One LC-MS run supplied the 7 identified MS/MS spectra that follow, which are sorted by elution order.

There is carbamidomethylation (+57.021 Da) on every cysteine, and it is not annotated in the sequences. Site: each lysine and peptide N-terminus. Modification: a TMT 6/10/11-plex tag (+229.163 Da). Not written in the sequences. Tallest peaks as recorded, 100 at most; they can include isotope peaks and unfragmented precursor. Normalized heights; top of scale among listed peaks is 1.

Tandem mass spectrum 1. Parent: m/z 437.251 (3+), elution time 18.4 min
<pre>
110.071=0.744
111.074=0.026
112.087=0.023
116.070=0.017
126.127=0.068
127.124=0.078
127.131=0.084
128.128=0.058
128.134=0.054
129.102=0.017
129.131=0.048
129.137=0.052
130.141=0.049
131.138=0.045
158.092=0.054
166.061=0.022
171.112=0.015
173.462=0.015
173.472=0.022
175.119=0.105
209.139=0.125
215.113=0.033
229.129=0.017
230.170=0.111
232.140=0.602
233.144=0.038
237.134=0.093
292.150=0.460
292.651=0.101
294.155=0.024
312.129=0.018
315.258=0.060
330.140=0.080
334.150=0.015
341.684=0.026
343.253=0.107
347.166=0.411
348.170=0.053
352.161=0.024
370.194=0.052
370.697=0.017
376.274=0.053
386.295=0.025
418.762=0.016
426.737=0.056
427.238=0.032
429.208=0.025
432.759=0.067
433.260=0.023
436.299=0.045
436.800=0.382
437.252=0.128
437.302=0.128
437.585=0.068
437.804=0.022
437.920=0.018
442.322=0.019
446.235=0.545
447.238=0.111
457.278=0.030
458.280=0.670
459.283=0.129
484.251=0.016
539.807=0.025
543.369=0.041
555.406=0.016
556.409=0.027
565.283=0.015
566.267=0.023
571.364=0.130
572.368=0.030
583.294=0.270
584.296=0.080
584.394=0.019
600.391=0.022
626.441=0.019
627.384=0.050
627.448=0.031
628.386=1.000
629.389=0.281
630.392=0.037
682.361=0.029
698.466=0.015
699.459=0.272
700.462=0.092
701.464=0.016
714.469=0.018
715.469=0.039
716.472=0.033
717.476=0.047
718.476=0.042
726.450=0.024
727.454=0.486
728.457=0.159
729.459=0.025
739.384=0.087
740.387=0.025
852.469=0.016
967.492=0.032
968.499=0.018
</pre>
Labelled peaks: imm(H) 110.071 | imm(H) iso1 111.074 | imm(R-17) 112.087 | reporter ion 126.127 | reporter ion 127.124 | reporter ion 127.131 | reporter ion 128.128 | reporter ion 128.134 | reporter ion 129.131 | reporter ion 129.137 | reporter ion 130.141 | reporter ion 131.138 | y1-17 158.092 | IG internal 171.112 | y1 175.119 | VH-28 internal 209.139 | y2-17 215.113 | intact tag 230.170 | y2 232.140 | y2 iso1 233.144 | VH internal 237.134 | y5^2 292.150 | y5^2 iso1 292.651 | GVH internal 294.155 | a1 315.258 | y3-17 330.140 | y6^2 341.684 | b1 343.253 | y3 347.166 | y3 iso1 348.170 | HVN[+0.9840] internal 352.161 | y7^2 370.194 | y7^2 iso1 370.697 | y8^2 426.737 | y8^2 iso1 427.238 | y4-17 429.208 | b6^2 432.759 | b6^2 iso1 433.260 | parent^3 437.252 | parent^3 iso1 437.585 | parent^3 iso2 437.920 | y4 446.235 | y4 iso1 447.238 | b2 458.280 | b2 iso1 459.283 | y9^2 484.251 | b8^2 539.807 | a3 543.369 | y5-17 566.267 | b3 571.364 | b3 iso1 572.368 | y5 583.294 | y5 iso1 584.296 | a4 600.391 | b4 628.386 | b4 iso1 629.389 | b4 iso2 630.392 | y6 682.361 | a5 699.459 | a5 iso1 700.462 | a5 iso2 701.464 | b5 727.454 | b5 iso1 728.457 | b5 iso2 729.459 | y7 739.384 | y7 iso1 740.387 | y8 852.469 | y9 967.492 | y9 iso1 968.499
Proposed peptide: IDIGVHVN[+0.9840]GR (high, 99%)
Modifications: deamidation on N8
Measured neutral mass: 1308.731 Da
Order not shown by the fragments: none

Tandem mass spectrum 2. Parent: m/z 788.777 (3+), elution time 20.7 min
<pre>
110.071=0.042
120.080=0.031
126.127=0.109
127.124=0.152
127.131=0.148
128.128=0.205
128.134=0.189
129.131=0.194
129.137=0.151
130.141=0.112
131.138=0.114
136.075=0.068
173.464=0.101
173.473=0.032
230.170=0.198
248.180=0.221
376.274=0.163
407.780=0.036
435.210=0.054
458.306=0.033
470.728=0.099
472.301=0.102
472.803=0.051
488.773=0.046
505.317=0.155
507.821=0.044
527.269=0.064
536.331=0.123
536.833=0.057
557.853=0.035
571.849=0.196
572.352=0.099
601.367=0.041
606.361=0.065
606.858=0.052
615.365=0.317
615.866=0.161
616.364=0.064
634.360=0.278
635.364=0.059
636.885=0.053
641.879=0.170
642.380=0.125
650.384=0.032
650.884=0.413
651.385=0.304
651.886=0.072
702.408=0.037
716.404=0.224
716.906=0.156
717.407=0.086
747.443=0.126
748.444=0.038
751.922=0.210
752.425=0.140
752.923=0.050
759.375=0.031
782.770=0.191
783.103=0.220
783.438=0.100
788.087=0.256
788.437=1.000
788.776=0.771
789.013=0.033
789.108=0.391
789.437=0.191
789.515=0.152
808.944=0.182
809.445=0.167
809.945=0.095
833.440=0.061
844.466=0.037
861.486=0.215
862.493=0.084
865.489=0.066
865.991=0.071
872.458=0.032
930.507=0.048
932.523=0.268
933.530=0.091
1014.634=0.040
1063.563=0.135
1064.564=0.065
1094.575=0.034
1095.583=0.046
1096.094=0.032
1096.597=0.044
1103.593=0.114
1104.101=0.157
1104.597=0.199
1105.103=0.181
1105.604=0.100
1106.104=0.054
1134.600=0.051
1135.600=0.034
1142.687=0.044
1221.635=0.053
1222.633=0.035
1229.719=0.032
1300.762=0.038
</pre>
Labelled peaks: reporter ion 126.127 | reporter ion 127.124 | reporter ion 127.131 | reporter ion 128.128 | reporter ion 128.134 | reporter ion 129.131 | reporter ion 129.137 | reporter ion 130.141 | reporter ion 131.138 | intact tag 230.170 | y1 376.274 | b3^2 407.780 | b4^2 472.301 | b4^2 iso1 472.803 | y2 505.317 | b5^2 507.821 | b6^2 536.331 | b6^2 iso1 536.833 | b7^2 571.849 | b7^2 iso1 572.352 | b8-18^2 606.361 | b8-18^2 iso1 606.858 | b8^2 615.365 | b8^2 iso1 615.866 | b8^2 iso2 616.364 | y3 634.360 | y3 iso1 635.364 | b9-18^2 641.879 | b9-18^2 iso1 642.380 | b9^2 650.884 | b9^2 iso1 651.385 | b9^2 iso2 651.886 | b10^2 716.404 | b10^2 iso1 716.906 | b10^2 iso2 717.407 | y4 747.443 | y4 iso1 748.444 | b11^2 751.922 | b11^2 iso1 752.425 | b11^2 iso2 752.923 | parent-17^3 782.770 | parent-17^3 iso1 783.103 | parent-17^3 iso2 783.438 | b12^2 808.944 | b12^2 iso1 809.445 | b12^2 iso2 809.945 | y5-17 844.466 | y5 861.486 | y5 iso1 862.493 | b13^2 865.489 | b13^2 iso1 865.991 | y6 932.523 | y6 iso1 933.530 | b5 1014.634 | y7 1063.563 | y7 iso1 1064.564 | y8 1134.600 | y8 iso1 1135.600 | b7 1142.687 | y9 1221.635 | y9 iso1 1222.633 | b8 1229.719 | b9 1300.762
Proposed peptide: KVQEAGASAMANLEEK via the M+1 peak (high, 99%)
Modifications: only the fixed ones
Measured neutral mass: 2363.309 Da (M+1 peak)
Order not shown by the fragments: K1-Q3

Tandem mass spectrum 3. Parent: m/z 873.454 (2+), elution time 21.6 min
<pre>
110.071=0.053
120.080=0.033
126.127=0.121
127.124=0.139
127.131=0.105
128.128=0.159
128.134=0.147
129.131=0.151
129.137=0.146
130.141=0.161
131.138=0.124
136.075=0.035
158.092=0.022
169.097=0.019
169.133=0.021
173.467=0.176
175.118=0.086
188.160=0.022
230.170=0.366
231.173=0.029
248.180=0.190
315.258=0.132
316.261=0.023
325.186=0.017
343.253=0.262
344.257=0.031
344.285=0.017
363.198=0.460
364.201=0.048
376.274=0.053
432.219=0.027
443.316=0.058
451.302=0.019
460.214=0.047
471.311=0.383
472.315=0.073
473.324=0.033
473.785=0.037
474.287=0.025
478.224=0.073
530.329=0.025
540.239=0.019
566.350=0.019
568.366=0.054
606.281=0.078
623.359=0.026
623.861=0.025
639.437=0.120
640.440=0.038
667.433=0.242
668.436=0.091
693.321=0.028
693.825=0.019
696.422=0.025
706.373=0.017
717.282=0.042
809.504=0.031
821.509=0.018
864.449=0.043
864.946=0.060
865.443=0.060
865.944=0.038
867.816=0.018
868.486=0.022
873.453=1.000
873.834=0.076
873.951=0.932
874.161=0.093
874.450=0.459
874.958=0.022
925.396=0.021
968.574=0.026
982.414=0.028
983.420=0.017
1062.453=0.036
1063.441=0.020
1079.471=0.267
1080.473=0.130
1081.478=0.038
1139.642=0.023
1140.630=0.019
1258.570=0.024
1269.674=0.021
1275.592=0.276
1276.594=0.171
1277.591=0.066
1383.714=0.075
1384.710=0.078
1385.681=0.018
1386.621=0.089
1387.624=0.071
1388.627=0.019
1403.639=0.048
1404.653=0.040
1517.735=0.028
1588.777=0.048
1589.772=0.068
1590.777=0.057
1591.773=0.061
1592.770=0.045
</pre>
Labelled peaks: imm(F) 120.080 | reporter ion 126.127 | reporter ion 127.124 | reporter ion 127.131 | reporter ion 128.128 | reporter ion 128.134 | reporter ion 129.131 | reporter ion 129.137 | reporter ion 130.141 | reporter ion 131.138 | y1-17 158.092 | y1 175.118 | intact tag 230.170 | intact tag iso1 231.173 | a1 315.258 | a1 iso1 316.261 | QPV internal 325.186 | b1 343.253 | b1 iso1 344.257 | y3 363.198 | y3 iso1 364.201 | a2 443.316 | y4-18 460.214 | b2 471.311 | b2 iso1 472.315 | y4 478.224 | y10^2 540.239 | b3 568.366 | a4 639.437 | a4 iso1 640.440 | b4 667.433 | b4 iso1 668.436 | y13-18^2 693.321 | y13-18^2 iso1 693.825 | b6 821.509 | parent-18^2 864.449 | parent-17^2 864.946 | parent-17^2 iso1 865.443 | parent-17^2 iso2 865.944 | parent^2 873.453 | parent^2 iso1 873.951 | parent^2 iso2 874.450 | parent^2 iso3 874.958 | y8 925.396 | b7 968.574 | y9 982.414 | y9 iso1 983.420 | y10-17 1062.453 | y10 1079.471 | y10 iso1 1080.473 | y10 iso2 1081.478 | b9 1139.642 | y12-17 1258.570 | y12 1275.592 | y12 iso1 1276.594 | y12 iso2 1277.591 | b11 1383.714 | b11 iso1 1384.710 | y13-17 1386.621 | y13-17 iso1 1387.624 | y13-17 iso2 1388.627 | y13 1403.639 | y13 iso1 1404.653
Proposed peptide: IQPVPGFGNEN[+0.9840]STR (fairly high, 95%)
Modifications: deamidation on N11
Measured neutral mass: 1744.893 Da
Order not shown by the fragments: G8-N9, S12-T13

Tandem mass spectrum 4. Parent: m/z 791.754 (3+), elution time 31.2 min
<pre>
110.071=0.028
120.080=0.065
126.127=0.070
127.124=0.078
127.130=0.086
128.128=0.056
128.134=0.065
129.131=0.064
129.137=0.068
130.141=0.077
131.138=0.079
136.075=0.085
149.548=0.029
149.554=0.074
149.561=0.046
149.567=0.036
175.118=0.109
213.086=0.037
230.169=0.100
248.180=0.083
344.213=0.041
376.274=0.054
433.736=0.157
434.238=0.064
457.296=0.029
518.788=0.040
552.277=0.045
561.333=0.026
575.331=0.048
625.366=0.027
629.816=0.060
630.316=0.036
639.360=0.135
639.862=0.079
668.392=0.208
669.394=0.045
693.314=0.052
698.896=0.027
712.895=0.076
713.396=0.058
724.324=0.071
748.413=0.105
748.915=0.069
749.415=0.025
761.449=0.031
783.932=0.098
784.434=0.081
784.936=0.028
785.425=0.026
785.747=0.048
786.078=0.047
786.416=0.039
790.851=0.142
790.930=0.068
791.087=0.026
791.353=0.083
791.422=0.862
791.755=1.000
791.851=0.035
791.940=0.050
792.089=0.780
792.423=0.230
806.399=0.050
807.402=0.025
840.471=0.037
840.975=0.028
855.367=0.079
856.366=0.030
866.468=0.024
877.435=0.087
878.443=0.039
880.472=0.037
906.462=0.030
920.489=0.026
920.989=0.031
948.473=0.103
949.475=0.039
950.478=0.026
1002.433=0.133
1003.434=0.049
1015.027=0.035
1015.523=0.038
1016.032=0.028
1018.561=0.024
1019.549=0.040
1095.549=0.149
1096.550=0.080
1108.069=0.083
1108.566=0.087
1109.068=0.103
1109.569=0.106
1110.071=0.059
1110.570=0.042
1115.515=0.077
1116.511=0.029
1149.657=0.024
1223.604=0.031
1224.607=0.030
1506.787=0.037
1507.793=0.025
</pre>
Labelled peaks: imm(F) 120.080 | reporter ion 126.127 | reporter ion 127.124 | reporter ion 127.130 | reporter ion 128.128 | reporter ion 128.134 | reporter ion 129.131 | reporter ion 129.137 | reporter ion 130.141 | reporter ion 131.138 | y1 175.118 | intact tag 230.169 | b1 344.213 | b6^2 433.736 | b6^2 iso1 434.238 | b8^2 518.788 | b9^2 575.331 | b10^2 639.360 | b10^2 iso1 639.862 | y5 693.314 | b11^2 712.895 | b11^2 iso1 713.396 | b12^2 748.413 | b12^2 iso1 748.915 | b12^2 iso2 749.415 | b13^2 783.932 | b13^2 iso1 784.434 | b13^2 iso2 784.936 | parent-17^3 785.747 | parent-17^3 iso1 786.078 | parent-17^3 iso2 786.416 | parent^3 791.422 | parent^3 iso1 791.755 | parent^3 iso2 792.089 | parent^3 iso3 792.423 | y6 806.399 | y6 iso1 807.402 | b14^2 840.471 | b14^2 iso1 840.975 | b6 866.468 | y7 877.435 | y7 iso1 878.443 | b7-17 906.462 | b15^2 920.489 | b15^2 iso1 920.989 | y8 948.473 | y8 iso1 949.475 | y8 iso2 950.478 | y18^2 1015.027 | y18^2 iso1 1015.523 | y18^2 iso2 1016.032 | b8-18 1018.561 | b8-17 1019.549 | y9 1095.549 | y9 iso1 1096.550 | b9 1149.657 | y10 1223.604 | y10 iso1 1224.607 | y13 1506.787 | y13 iso1 1507.793
Proposed peptide: NPRPGDGLLQFAALCMVQR via the M+1 peak (high, 99%)
Modifications: only the fixed ones
Measured neutral mass: 2372.240 Da (M+1 peak)
Order not shown by the fragments: P2-D6, G7-L8, M16-Q18

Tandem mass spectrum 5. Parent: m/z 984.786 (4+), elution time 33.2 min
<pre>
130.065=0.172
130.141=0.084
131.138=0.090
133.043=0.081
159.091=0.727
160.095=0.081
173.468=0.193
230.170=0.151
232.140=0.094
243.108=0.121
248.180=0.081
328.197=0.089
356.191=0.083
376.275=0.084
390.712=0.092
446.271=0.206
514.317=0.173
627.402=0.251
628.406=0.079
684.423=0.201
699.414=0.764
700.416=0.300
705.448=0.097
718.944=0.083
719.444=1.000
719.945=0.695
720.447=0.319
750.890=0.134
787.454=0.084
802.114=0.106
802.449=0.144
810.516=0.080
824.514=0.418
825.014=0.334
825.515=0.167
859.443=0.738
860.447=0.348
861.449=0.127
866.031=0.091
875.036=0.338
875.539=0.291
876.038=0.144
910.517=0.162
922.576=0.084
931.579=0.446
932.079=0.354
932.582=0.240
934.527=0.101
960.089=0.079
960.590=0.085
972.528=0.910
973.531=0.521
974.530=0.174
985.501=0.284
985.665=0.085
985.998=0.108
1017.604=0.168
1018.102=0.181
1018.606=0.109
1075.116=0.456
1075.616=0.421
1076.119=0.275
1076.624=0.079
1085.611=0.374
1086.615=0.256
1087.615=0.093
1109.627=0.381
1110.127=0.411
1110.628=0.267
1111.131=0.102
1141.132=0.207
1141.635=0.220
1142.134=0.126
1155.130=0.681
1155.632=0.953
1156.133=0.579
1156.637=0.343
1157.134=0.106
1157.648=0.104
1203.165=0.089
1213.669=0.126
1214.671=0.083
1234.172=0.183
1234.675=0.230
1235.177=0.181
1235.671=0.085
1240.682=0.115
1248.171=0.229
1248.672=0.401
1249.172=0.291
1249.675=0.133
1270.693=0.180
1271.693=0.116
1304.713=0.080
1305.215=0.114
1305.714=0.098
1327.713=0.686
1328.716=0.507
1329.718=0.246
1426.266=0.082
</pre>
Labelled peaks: reporter ion 130.141 | reporter ion 131.138 | imm(C(cam)) 133.043 | imm(W) 159.091 | imm(W) iso1 160.095 | intact tag 230.170 | y2 232.140 | GGGA internal 243.108 | y3-17 328.197 | y4 446.271 | b3 514.317 | b4 627.402 | b4 iso1 628.406 | b5 684.423 | y7 699.414 | y7 iso1 700.416 | b10^2 719.444 | b10^2 iso1 719.945 | b10^2 iso2 720.447 | b12^2 824.514 | b12^2 iso1 825.014 | b12^2 iso2 825.515 | y8 859.443 | y8 iso1 860.447 | y8 iso2 861.449 | b13-18^2 866.031 | b13^2 875.036 | b13^2 iso1 875.539 | b13^2 iso2 876.038 | b7 910.517 | b14-18^2 922.576 | b14^2 931.579 | b14^2 iso1 932.079 | b14^2 iso2 932.582 | b15^2 960.089 | b15^2 iso1 960.590 | y9 972.528 | y9 iso1 973.531 | y9 iso2 974.530 | b16^2 1017.604 | b16^2 iso1 1018.102 | b16^2 iso2 1018.606 | b17^2 1075.116 | b17^2 iso1 1075.616 | b17^2 iso2 1076.119 | b17^2 iso3 1076.624 | y10 1085.611 | y10 iso1 1086.615 | y10 iso2 1087.615 | b18^2 1155.130 | b18^2 iso1 1155.632 | b18^2 iso2 1156.133 | b18^2 iso3 1156.637 | y12 1213.669 | y12 iso1 1214.671 | b19^2 1248.171 | b19^2 iso1 1248.672 | b19^2 iso2 1249.172 | b19^2 iso3 1249.675 | y13 1270.693 | y13 iso1 1271.693 | b20^2 1304.713 | b20^2 iso1 1305.215 | b20^2 iso2 1305.714 | y14 1327.713 | y14 iso1 1328.716 | y14 iso2 1329.718
Proposed peptide: NGLLGPELGKPITIGDDCWIGGGAIICPGVTIGR via the M+1 peak (high, 99%)
Modifications: only the fixed ones
Measured neutral mass: 3935.115 Da (M+1 peak)
Order not shown by the fragments: N1-L3, P6-E7, L8-K10, P11-I12, G23-A24, P28-V30, T31-I32, G33-R34

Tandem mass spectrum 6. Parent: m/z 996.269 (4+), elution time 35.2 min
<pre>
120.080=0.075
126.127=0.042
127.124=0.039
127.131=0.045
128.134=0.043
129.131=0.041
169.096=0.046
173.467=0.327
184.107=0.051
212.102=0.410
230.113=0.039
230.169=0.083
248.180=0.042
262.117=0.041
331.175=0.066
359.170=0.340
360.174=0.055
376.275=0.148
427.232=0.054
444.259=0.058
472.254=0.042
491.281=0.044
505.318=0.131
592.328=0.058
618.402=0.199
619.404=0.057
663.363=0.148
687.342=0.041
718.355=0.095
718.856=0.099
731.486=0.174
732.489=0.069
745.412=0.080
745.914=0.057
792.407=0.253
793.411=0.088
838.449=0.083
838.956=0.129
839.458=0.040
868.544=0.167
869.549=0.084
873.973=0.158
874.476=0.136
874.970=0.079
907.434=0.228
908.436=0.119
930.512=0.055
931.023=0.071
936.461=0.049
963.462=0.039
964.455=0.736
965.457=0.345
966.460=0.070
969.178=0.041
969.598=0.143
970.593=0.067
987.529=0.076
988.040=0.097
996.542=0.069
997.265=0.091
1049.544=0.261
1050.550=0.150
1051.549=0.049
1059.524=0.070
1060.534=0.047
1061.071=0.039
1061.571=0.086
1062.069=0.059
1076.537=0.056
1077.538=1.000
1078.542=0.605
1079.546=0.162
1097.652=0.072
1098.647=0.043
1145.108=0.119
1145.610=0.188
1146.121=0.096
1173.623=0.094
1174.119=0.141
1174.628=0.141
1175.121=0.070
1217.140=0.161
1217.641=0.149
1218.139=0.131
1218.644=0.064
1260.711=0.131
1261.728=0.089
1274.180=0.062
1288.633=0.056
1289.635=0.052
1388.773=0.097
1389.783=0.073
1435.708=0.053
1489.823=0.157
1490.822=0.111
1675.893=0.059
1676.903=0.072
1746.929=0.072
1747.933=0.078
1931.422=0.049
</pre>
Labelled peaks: imm(F) 120.080 | reporter ion 126.127 | reporter ion 127.124 | reporter ion 127.131 | reporter ion 128.134 | reporter ion 129.131 | PA internal 169.096 | PN-28 internal 184.107 | PN internal 212.102 | TQ internal 230.113 | intact tag 230.169 | NF internal 262.117 | PNF internal 359.170 | PNF internal iso1 360.174 | y1 376.275 | IPNF internal 472.254 | b2 491.281 | y2 505.318 | b3 592.328 | y3 618.402 | y3 iso1 619.404 | b4 663.363 | y4 731.486 | y4 iso1 732.489 | y10^2 745.412 | y10^2 iso1 745.914 | b5 792.407 | b5 iso1 793.411 | y11^2 838.449 | y11^2 iso1 838.956 | y11^2 iso2 839.458 | y5 868.544 | y5 iso1 869.549 | y12^2 873.973 | y12^2 iso1 874.476 | y12^2 iso2 874.970 | b6 907.434 | b6 iso1 908.436 | y13^2 930.512 | a7 936.461 | b7 964.455 | b7 iso1 965.457 | b7 iso2 966.460 | y6 969.598 | y6 iso1 970.593 | y14^2 987.529 | y14^2 iso1 988.040 | a8 1049.544 | a8 iso1 1050.550 | a8 iso2 1051.549 | b8-18 1059.524 | b8-18 iso1 1060.534 | y15^2 1061.071 | y15^2 iso1 1061.571 | y15^2 iso2 1062.069 | b8 1077.538 | b8 iso1 1078.542 | b8 iso2 1079.546 | y7 1097.652 | y7 iso1 1098.647 | y17^2 1145.108 | y17^2 iso1 1145.610 | y17^2 iso2 1146.121 | y18^2 1173.623 | y18^2 iso1 1174.119 | y18^2 iso2 1174.628 | y18^2 iso3 1175.121 | y19^2 1217.140 | y19^2 iso1 1217.641 | y19^2 iso2 1218.139 | y19^2 iso3 1218.644 | y8 1260.711 | b10 1288.633 | b10 iso1 1289.635 | y9 1388.773 | y9 iso1 1389.783 | b11 1435.708 | y10 1489.823 | y10 iso1 1490.822 | y11 1675.893 | y11 iso1 1676.903 | y12 1746.929 | y12 iso1 1747.933
Proposed peptide: FNTAEN[+0.9840]GIPNFLSGPAFNIAWTQYQTHLIEK via the M+1 peak (fairly high, 90%)
Modifications: deamidation on N6
Measured neutral mass: 3981.047 Da (M+1 peak)
Order not shown by the fragments: F1-N2, P9-N10, P15-A16

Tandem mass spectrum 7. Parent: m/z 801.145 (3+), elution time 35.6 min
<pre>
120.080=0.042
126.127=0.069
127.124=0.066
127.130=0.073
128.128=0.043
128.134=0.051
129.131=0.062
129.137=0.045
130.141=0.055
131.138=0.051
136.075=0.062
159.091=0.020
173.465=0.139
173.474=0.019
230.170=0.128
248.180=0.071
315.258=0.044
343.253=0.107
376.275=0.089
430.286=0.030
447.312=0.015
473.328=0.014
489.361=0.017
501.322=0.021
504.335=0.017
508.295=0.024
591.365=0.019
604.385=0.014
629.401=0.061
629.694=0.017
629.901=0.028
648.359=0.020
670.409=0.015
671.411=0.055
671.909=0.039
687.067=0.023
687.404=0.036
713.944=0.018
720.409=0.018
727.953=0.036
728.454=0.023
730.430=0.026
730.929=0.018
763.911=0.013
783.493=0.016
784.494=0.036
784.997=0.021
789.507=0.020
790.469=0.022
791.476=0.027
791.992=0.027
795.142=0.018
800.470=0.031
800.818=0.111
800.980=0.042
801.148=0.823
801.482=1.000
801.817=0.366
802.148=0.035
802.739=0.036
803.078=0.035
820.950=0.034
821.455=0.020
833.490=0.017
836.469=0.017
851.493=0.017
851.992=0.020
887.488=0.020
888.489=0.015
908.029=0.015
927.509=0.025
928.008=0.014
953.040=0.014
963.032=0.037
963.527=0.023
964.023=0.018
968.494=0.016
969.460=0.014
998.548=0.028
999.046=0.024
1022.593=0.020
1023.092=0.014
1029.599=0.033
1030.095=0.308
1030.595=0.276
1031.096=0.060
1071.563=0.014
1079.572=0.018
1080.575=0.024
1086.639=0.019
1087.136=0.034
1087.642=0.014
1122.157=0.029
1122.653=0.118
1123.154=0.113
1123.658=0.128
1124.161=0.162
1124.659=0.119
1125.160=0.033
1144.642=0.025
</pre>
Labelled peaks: imm(F) 120.080 | reporter ion 126.127 | reporter ion 127.124 | reporter ion 127.130 | reporter ion 128.128 | reporter ion 128.134 | reporter ion 129.131 | reporter ion 129.137 | reporter ion 130.141 | reporter ion 131.138 | intact tag 230.170 | a1 315.258 | b1 343.253 | y1 376.275 | y6^2 629.401 | y6^2 iso1 629.901 | y13^3 687.067 | y13^3 iso1 687.404 | y8^2 730.430 | y8^2 iso1 730.929 | parent-18^3 795.142 | parent^3 801.148 | parent^3 iso1 801.482 | parent^3 iso2 801.817 | parent^3 iso3 802.148 | y10^2 851.493 | y10^2 iso1 851.992 | y11^2 908.029 | y13^2 1030.095 | y13^2 iso1 1030.595 | y13^2 iso2 1031.096 | b8 1144.642
Proposed peptide: LPFLLESDIELFKK plus a sodium ion in place of a proton (+21.982 Da), site not determined (fairly high, 90%)
Measured neutral mass: 2400.413 Da

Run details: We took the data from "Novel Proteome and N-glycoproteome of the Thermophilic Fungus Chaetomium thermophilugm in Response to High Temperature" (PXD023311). Sampled organism(s): Thermochaetoides thermophila. Recorded for this sample: strain: CGMCC 3.17990; material: mycelium; medium: CCM medium; time: 3 days growth; temperature: 30, 50 and 55 °C mixed in one TMT set; fraction: 18. The proteins underwent trypsin digestion. The fragmentation method was HCD, and the measurements were made on Q Exactive Plus.